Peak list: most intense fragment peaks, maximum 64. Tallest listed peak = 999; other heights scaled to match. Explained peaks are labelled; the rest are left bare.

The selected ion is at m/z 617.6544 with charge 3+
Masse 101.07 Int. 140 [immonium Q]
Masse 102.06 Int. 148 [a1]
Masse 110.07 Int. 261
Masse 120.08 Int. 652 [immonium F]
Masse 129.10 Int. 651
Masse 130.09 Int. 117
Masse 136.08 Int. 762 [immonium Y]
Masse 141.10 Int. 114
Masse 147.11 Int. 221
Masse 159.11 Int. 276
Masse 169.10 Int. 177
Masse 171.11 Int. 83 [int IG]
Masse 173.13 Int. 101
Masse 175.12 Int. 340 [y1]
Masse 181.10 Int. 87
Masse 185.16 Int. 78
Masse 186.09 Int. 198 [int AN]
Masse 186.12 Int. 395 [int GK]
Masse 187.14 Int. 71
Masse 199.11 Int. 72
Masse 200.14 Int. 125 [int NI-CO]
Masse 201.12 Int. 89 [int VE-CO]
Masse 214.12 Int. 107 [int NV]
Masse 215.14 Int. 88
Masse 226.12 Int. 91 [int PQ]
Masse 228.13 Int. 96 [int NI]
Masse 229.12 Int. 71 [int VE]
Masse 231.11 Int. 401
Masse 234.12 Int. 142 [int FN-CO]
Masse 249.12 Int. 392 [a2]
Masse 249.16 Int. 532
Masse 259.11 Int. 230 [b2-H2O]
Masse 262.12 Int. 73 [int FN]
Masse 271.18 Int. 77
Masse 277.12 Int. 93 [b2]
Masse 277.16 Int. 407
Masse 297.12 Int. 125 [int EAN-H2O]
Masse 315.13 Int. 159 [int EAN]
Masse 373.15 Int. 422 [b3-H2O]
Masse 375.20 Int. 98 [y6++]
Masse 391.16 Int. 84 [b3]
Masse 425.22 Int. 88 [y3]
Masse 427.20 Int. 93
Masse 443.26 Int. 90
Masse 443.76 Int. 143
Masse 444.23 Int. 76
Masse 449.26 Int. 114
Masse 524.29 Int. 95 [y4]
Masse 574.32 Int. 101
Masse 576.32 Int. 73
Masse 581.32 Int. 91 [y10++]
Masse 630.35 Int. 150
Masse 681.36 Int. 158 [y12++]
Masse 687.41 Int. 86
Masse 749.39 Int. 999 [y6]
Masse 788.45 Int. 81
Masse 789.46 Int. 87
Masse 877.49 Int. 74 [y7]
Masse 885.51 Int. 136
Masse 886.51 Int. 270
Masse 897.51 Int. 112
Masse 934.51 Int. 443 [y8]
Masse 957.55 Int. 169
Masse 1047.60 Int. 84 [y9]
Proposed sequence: EFNVEANIGKPQVSYR (confident, 99%)
Formula: C82H127N23O26
Precursor mass error: +4.9 ppm
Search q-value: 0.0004
Order taken from the database: E1-F2, E5-A6, P11-Q12, S14-Y15

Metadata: Cleavage enzyme: trypsin. The fragmentation method was HCD, and the measurements were made on Q Exactive HF.